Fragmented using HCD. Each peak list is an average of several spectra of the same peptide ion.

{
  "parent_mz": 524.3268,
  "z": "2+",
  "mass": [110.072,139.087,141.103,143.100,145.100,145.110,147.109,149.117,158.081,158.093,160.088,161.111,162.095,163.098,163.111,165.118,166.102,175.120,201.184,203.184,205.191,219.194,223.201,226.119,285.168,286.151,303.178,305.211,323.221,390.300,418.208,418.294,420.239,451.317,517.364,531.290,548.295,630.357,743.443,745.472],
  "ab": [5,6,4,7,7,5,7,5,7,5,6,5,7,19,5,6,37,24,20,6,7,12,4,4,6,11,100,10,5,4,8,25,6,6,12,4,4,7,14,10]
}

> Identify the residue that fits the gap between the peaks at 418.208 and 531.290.
The peaks are 113.082 apart, matching leucine or isoleucine (L/I) with residue mass 113.084.

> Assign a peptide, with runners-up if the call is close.
(+304.21)-LVIDAGR
Confidence: 99%

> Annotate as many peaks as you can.
- 158.093: y1-NH3
- 175.120: y1
- 285.168: y3-H2O
- 286.151: y3-NH3
- 303.178: y3
- 305.211: tag ion
- 390.300: a1
- 418.208: y4
- 418.294: b1
- 517.364: b2
- 531.290: y5
- 630.357: y6
- 745.472: b4

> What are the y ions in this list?
y1, y3, y4, y5 and y6.

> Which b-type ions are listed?
b1, b2 and b4.

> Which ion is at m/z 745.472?
mz=745.472; ion=b4; description=the first 4 residues (LVID), charge 1+